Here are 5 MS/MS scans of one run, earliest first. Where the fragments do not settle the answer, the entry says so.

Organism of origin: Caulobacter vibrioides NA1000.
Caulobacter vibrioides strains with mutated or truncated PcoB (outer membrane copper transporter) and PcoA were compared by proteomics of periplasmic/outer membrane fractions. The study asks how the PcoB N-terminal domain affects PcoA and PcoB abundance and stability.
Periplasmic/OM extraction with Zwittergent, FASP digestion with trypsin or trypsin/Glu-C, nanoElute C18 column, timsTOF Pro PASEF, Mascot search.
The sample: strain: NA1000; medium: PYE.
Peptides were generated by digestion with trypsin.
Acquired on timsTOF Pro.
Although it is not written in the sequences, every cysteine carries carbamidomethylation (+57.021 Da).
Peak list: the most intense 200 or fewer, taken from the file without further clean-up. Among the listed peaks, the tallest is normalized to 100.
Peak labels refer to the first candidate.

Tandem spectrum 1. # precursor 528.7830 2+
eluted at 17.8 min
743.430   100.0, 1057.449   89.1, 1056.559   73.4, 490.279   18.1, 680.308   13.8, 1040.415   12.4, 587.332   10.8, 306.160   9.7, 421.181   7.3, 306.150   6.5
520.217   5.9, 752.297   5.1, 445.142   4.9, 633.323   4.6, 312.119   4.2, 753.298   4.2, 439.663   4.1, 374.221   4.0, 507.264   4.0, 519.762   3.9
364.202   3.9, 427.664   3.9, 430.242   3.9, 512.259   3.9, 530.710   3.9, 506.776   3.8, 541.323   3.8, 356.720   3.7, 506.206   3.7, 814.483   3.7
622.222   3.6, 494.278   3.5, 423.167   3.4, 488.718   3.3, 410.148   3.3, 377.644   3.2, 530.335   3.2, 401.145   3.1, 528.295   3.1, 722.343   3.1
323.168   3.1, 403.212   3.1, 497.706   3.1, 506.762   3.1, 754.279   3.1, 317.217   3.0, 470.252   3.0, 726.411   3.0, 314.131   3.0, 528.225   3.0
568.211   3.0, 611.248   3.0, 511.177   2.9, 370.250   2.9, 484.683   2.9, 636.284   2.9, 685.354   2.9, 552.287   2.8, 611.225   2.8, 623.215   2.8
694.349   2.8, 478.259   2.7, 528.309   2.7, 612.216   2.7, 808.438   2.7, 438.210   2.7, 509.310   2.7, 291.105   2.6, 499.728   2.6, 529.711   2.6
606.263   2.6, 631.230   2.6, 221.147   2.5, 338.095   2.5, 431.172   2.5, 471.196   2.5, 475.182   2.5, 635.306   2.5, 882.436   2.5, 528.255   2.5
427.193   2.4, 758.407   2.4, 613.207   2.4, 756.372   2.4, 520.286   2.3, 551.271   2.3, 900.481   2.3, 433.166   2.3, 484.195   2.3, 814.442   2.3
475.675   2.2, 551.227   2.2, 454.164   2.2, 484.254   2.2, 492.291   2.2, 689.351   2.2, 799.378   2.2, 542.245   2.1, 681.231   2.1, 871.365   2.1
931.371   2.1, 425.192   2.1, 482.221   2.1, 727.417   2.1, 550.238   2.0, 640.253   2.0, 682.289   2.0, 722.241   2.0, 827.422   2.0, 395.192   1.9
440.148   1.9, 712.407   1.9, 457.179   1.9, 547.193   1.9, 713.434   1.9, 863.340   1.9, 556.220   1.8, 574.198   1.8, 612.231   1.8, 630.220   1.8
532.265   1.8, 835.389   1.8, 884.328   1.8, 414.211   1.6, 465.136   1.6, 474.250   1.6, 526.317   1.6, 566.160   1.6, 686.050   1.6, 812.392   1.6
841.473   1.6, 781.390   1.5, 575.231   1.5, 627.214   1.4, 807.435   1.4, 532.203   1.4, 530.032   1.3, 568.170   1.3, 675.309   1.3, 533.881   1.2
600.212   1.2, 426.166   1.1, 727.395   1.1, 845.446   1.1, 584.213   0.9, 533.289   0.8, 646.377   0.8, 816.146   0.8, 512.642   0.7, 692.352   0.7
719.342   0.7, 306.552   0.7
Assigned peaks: b3 = 314.131 | y8^2+ = 478.259 | y4 = 490.279 | y5 = 646.377 | y6-NH3 = 726.411 | y6-NH3 M+1 = 727.417 | y6 = 743.430 | b8 = 882.436 | parent = 1056.559
Peptide matches:
- TPDPRPFAR, probability 0.80

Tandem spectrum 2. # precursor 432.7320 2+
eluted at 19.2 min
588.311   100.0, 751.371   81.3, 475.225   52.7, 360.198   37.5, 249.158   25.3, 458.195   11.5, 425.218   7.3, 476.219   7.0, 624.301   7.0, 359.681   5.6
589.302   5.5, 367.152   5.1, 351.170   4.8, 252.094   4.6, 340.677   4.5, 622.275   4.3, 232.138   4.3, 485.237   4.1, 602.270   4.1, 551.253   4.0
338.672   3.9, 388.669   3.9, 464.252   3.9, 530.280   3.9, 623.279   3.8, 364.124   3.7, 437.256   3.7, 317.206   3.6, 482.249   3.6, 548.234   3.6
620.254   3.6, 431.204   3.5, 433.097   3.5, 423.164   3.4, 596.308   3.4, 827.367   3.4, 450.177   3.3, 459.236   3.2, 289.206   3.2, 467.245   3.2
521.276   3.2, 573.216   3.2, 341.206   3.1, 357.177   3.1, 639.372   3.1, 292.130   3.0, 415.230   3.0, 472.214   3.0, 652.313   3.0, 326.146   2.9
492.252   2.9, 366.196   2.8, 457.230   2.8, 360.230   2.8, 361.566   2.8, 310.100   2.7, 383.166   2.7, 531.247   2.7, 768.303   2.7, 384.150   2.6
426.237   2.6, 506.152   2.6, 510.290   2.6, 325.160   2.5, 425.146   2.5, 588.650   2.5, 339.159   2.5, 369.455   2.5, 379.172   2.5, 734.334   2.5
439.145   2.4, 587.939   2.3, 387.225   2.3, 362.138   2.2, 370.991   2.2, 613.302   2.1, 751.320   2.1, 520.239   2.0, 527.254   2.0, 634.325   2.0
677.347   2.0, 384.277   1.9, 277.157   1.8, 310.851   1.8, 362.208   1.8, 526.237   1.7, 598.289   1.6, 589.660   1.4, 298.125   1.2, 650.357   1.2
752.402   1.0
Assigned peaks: y2 = 232.138 | a2 = 249.158 | b2 = 277.157 | int(IDQ) = 357.177 | y3 = 360.198 | y4-NH3 = 458.195 | y4 = 475.225 | int(YIDQ) = 520.239 | y5 = 588.311 | y6 = 751.371
Peptide matches:
- LYIDQGR, probability 0.98

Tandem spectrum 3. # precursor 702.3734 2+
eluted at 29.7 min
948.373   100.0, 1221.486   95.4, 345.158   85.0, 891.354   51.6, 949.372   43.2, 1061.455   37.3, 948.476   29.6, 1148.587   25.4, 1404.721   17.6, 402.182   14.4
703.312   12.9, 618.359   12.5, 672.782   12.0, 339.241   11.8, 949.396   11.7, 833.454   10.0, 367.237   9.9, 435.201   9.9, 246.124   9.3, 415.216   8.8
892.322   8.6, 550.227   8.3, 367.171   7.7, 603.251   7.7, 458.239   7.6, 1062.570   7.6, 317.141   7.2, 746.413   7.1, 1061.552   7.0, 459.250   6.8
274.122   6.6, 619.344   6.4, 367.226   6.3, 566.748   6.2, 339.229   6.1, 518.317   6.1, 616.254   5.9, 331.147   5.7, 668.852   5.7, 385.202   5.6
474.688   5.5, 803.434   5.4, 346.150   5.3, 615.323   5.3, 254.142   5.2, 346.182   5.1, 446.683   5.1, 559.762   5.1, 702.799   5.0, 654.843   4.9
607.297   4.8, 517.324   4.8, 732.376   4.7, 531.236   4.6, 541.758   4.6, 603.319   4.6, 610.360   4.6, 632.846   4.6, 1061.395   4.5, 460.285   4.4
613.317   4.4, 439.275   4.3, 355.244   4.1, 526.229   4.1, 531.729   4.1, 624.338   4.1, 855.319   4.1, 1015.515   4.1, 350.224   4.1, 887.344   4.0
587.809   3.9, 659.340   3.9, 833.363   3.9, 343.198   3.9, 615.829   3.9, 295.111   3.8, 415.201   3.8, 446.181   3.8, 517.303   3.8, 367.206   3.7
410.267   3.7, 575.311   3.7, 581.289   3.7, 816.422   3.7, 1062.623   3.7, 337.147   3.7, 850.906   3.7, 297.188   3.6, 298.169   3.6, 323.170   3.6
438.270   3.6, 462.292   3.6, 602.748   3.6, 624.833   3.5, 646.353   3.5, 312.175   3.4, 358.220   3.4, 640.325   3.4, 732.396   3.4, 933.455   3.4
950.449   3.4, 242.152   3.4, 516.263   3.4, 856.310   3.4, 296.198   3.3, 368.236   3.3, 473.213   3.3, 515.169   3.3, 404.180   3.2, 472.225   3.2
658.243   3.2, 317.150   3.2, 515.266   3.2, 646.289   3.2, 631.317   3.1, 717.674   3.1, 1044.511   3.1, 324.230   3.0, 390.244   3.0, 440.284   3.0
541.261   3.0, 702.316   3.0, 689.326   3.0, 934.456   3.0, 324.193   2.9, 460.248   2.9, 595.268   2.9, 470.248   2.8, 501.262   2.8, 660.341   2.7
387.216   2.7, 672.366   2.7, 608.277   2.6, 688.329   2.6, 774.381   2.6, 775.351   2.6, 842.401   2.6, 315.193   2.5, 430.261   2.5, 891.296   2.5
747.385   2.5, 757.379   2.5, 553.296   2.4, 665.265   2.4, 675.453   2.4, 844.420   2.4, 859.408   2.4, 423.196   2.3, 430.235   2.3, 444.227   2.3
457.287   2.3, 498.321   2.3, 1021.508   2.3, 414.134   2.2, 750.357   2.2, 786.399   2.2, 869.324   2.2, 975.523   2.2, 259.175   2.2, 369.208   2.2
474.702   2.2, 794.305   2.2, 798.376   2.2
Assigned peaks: b4 = 343.198 | b5-H2O = 438.270 | y4 = 460.285 | y5 = 517.303 | b6-H2O = 553.296 | y12-H2O^2+ = 615.323 | y12-H2O^2+ M+1 = 615.829 | y6 = 618.359 | y12^2+ = 624.338 | b7-H2O = 640.325 | y7 = 746.413 | b8 = 786.399 | y8-NH3 = 816.422 | y8 = 833.454 | y9 = 948.476 | b11 = 1015.515 | y10 = 1061.552 | y11 = 1148.587
Peptide matches:
- GVVSIDSQTGALTR, probability 0.90
Another precursor seems to contribute: AICIGPEDDMER, 2+, precursor 703.31. Ions: b3 = 345.158 | y3 = 435.201 | b5 = 515.266 | y4 = 550.227 | y6 = 794.305 | y7 = 891.354 | y8 = 948.373 | y9 = 1061.455 | y10 = 1221.486

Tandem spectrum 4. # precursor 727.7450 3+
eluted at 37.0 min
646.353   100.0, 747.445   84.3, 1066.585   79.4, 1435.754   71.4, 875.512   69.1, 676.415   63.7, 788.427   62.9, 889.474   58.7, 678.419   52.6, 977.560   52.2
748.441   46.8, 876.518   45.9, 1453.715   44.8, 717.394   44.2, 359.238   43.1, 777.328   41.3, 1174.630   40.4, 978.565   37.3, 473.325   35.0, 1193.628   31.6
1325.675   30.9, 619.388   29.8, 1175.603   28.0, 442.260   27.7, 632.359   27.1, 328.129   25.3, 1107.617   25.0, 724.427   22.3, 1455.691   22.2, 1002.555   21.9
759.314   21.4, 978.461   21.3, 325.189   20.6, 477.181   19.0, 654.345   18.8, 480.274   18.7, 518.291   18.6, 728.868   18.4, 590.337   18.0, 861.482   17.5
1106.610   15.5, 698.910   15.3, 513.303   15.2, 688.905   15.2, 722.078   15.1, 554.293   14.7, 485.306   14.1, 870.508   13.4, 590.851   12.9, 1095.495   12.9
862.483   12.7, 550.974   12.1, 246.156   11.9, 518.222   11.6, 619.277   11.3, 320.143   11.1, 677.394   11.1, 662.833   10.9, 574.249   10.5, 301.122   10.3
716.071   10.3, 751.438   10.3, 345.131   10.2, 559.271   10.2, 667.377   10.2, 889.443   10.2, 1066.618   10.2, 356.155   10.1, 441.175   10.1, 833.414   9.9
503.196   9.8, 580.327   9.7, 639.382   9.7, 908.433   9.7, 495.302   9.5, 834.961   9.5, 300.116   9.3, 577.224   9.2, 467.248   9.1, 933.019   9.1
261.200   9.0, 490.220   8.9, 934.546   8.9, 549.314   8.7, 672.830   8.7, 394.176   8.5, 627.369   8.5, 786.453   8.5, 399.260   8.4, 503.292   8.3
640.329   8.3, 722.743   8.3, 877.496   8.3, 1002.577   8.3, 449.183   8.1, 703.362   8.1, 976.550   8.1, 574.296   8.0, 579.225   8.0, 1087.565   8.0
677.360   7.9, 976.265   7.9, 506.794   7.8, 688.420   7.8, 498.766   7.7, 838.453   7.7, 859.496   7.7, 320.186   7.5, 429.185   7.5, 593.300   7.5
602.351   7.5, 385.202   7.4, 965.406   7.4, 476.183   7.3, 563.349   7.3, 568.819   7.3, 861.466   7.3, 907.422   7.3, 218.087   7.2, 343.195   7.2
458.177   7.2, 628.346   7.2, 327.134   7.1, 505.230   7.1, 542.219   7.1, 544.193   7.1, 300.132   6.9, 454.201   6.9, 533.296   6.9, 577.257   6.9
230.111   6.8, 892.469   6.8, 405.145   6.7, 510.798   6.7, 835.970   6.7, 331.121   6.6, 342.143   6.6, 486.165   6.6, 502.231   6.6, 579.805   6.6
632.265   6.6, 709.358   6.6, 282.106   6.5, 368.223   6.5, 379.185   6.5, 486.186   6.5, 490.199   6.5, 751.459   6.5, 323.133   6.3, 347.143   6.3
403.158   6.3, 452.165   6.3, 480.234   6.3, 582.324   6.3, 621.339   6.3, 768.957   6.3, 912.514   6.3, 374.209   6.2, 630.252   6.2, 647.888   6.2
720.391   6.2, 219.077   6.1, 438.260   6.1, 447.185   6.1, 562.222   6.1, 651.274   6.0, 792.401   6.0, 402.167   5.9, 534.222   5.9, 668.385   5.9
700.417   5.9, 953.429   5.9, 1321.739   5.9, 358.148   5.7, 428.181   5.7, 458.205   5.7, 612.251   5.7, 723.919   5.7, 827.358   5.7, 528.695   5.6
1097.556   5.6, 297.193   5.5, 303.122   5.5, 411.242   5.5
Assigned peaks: int(PAK) = 297.193 | b3-H2O = 325.189 | b3 = 343.195 | int(AILT) = 399.260 | b4 = 442.260 | a5 = 485.306 | b5-H2O = 495.302 | b5 = 513.303 | y5 = 518.291 | y12-H2O^2+ = 549.314 | int(PAKDAA) = 554.293 | b12^2+ = 590.337 | y7-H2O = 628.346 | y7 = 646.353 | b14-NH3^2+ = 688.905 | y8 = 717.394 | parent-NH3^3+ = 722.078 | b15-H2O^2+ = 723.919 | y17^2+ = 786.453 | y9 = 788.427 | y18^2+ = 834.961 | y19-H2O^2+ = 861.482 | y10 = 889.474 | b20^2+ = 933.019 | b10-H2O = 977.560 | b10-H2O M+1 = 978.565 | y11 = 1002.555 | b11 = 1066.585
Peptide matches:
- LTQVAPAKDAAILTAAGANSGLK, probability 0.99
Another precursor seems to contribute: GAMSETQAGFLIAR, 2+, precursor 726.37. Ions: y2 = 246.156 | y3 = 359.238 | b5 = 476.183 | y5 = 619.388 | y6 = 676.415 | y8 = 875.512

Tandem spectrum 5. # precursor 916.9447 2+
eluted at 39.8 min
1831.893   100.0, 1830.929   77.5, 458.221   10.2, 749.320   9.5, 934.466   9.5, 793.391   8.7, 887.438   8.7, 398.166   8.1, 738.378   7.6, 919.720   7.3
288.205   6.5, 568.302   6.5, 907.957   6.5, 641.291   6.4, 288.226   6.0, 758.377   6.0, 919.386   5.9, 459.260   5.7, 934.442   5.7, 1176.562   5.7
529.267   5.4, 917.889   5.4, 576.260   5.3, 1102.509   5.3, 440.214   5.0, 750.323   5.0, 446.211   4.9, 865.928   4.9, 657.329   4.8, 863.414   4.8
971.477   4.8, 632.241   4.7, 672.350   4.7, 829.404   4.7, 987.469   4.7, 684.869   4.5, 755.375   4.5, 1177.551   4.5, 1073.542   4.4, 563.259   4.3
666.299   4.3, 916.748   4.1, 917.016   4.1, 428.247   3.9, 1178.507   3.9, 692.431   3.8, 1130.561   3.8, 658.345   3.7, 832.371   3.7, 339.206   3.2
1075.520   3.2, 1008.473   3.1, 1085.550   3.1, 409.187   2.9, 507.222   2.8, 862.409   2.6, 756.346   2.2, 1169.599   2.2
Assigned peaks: b5-H2O = 440.214 | b5 = 458.221 | b6 = 529.267 | y4 = 563.259 | b7 = 657.329 | y6 = 749.320 | y6 M+1 = 750.323 | b8 = 758.377 | b9 = 829.404 | y7 = 862.409 | parent-H2O^2+ = 907.957 | b11 = 971.477 | y9-NH3 = 987.469 | y10 = 1075.520 | y11 = 1176.562
Peptide matches:
- AGLTDAQTAAALADDSWR, probability 0.90